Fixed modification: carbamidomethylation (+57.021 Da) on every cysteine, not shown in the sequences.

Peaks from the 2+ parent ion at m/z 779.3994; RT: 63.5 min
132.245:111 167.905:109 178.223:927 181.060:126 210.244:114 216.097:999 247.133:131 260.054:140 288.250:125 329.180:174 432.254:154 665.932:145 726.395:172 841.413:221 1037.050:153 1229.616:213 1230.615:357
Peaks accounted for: 432.254 [y4], 726.395 [y6], 841.413 [y7], 1229.616 [y11], 216.097 [b2], 329.180 [b3]
Possible peptides: {"SQISTSLDFFLSGR": "probable"}
Calculated mass: 1556.7835 Da | Error: +0.5 ppm | Cleavages seen: 5 of 13 | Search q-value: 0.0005 | Neutral mass: 1556.784 Da

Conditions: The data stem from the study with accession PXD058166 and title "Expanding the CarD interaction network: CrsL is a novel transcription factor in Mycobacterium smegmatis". Sample organism: Mycolicibacterium smegmatis. Sample conditions: material: cells; genotype: CarD-FLAG; treatment: anhydrotetracycline induction; dose: 1 ng/mL anhydrotetracycline; time: stationary phase (24 h); medium: Middlebrook 7H9 with 0.2% glycerol and 0.05% Tween 80; extract: anti-FLAG immunoprecipitation eluate. Cleaved with trypsin. Acquired on Orbitrap Fusion Lumos with HCD.